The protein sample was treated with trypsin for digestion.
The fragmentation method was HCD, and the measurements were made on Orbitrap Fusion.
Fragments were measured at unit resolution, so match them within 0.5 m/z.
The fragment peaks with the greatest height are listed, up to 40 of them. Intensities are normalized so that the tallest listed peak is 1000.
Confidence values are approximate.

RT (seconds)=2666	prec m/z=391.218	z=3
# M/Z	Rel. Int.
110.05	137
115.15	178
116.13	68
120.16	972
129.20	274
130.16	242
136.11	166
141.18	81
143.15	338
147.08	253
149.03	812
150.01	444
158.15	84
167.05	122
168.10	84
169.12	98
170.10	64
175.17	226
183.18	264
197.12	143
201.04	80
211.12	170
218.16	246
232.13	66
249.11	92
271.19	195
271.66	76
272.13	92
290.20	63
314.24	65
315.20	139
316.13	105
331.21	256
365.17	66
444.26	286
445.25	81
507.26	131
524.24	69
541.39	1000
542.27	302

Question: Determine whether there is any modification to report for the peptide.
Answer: No, there is none to report.

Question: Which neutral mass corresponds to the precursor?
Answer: Neutral mass: 1170.632 Da; formula: (m/z − 1.00728) × 3.

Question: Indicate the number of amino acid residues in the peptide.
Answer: The peptide has 11 residues.

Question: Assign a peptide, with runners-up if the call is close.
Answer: YGHSVSLIPAK (prob. 0.95)

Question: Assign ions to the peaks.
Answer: 110.05: H immonium | 129.20: y1-H2O | 136.11: Y immonium | 147.08: y1 | 158.15: y3++ | 218.16: y2 | 271.19: y5++ | 315.20: y3 | 541.39: y5 | 542.27: y5 isotope

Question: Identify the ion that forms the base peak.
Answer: m/z 541.39 is labelled y5, which refers to the last 5 residues (LIPAK), charge 1+.

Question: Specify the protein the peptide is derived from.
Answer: Attractin/MKLN-like beta-propeller domain-containing protein (AB1Y20_010419, A0AB34IQQ6), residues 223 to 233.

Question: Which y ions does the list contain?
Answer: y1, y2, y3 and y5.